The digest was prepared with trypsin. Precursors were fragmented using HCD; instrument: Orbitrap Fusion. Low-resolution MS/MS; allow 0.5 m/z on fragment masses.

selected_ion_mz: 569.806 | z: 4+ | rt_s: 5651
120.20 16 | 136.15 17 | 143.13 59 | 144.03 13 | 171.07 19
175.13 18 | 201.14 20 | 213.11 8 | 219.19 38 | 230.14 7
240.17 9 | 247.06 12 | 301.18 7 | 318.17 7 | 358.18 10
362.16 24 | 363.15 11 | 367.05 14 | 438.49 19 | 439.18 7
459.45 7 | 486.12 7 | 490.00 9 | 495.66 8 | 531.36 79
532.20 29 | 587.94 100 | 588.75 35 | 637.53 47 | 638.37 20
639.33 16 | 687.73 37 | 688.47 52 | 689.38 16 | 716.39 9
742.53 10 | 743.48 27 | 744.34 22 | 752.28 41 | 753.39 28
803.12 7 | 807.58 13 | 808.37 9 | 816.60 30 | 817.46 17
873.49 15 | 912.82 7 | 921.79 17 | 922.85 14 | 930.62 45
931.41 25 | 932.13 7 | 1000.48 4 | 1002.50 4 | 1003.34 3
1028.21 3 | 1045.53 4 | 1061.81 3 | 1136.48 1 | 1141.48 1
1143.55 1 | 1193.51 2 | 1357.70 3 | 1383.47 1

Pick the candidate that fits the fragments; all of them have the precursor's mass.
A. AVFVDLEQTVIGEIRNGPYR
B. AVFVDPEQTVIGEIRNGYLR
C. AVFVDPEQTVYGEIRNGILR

A, namely AVFVDLEQTVIGEIRNGPYR. Matched b and y ions stand at 16 for A, 5 for B and 8 for C.

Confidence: very high
Interpreted peaks: [(175.13, "y1"), (438.49, "y7++"), (531.36, "y9++"), (587.94, "y10++"), (637.53, "y11++"), (687.73, "y12++"), (752.28, "y13++"), (816.60, "y14++"), (930.62, "y16++"), (171.07, "b2"), (318.17, "b3"), (1357.70, "y12-NH3"), (807.58, "y14-H2O++"), (143.13, "a2"), (921.79, "b17++ or y16-H2O++"), (120.20, "immonium F"), (136.15, "immonium Y")]